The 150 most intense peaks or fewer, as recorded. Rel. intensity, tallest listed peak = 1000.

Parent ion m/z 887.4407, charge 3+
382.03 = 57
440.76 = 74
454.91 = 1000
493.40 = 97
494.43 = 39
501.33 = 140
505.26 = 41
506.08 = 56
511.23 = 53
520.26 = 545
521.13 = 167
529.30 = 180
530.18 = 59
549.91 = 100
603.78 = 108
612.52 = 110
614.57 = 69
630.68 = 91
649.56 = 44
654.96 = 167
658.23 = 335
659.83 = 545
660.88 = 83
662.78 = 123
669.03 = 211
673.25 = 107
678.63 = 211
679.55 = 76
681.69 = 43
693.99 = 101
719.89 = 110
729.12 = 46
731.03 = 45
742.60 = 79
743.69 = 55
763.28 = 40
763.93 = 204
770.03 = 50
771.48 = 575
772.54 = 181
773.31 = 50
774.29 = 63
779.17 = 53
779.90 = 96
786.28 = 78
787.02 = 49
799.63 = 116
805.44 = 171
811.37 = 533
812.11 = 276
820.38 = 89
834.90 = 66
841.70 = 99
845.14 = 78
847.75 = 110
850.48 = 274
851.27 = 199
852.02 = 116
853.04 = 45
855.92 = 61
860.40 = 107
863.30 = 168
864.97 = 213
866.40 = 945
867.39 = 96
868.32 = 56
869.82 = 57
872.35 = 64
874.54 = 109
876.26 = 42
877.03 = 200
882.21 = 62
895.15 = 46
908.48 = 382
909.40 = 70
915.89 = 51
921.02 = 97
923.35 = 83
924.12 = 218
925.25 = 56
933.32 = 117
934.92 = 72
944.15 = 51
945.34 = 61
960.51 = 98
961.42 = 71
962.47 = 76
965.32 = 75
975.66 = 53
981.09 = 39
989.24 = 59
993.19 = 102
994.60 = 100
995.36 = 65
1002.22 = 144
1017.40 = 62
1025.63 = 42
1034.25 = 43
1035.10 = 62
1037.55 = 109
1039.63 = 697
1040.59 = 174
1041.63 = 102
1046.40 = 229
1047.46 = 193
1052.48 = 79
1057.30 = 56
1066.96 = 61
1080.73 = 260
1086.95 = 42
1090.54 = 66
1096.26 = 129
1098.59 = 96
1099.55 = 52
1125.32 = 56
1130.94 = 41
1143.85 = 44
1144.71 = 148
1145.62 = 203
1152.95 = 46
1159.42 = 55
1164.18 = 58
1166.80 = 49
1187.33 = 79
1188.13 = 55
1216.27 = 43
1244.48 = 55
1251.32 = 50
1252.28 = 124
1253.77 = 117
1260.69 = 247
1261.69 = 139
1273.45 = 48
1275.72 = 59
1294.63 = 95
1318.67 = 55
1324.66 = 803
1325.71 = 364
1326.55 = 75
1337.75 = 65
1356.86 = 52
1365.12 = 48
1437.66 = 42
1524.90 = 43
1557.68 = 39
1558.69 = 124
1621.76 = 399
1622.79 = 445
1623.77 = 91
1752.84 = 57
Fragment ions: 501.33 y4; 673.25 y6 +GD; 820.38 y7 +F; 1098.59 y9 +M(+15.99)M; 549.91 y9^2; 1324.66 y11 +PE; 662.78 y11^2; 1437.66 y12 +L; 1621.76 y14 +PS; 811.37 y14^2; 1752.84 y15 +M; 877.03 y15^2; 630.68 y16^3 +H; 1002.22 y17^2 +L; 529.30 b3 +(+229.16)-LAD; 658.23 b4 +E; 771.48 b5 +L; 908.48 b6 +H; 454.91 b6^2; 1039.63 b7 +M; 520.26 b7^2; 612.52 b9^2 +PS; 669.03 b10^2 +L; 921.02 b14^2; 994.60 b15^2 +F; 1080.73 b17^2 +GD; 1318.67 b10-H2O; 659.83 b10-H2O^2; 530.18 b3 isotope; 772.54 b5 isotope; 909.40 b6 isotope; 1040.59 b7 isotope; 1099.55 y9 isotope; 1325.71 y11 isotope; 1622.79 y14 isotope
Possible identities:
- (+229.16)-LADELHMPSLPEM(+15.99)MFGDNVLR	0.70
- (+229.16)-LADELHMPSLPEMM(+15.99)FGDNVLR	0.30
Too few site-determining ions to place the modification firmly.
From protein: TIP41-like protein (TIPRL, O75663)
Protein positions: 36-56
Observed mass: 2659.300 Da

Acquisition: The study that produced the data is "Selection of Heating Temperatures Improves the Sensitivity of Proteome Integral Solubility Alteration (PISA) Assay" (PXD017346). Biological source: Homo sapiens. The study evaluates how the choice of heating temperatures affects the sensitivity of the proteome integral solubility alteration (PISA) thermal shift assay. Human cell line lysate was treated with a ligand (here 10 mM NAD) or control, heated at selected temperatures (52 and 54 °C), and the soluble fractions were compared by TMT-based quantitative proteomics. The digest was prepared with trypsin. Mass spectrometer Orbitrap Fusion, fragmentation CID. The fragment scans are low resolution (about ±0.5 m/z).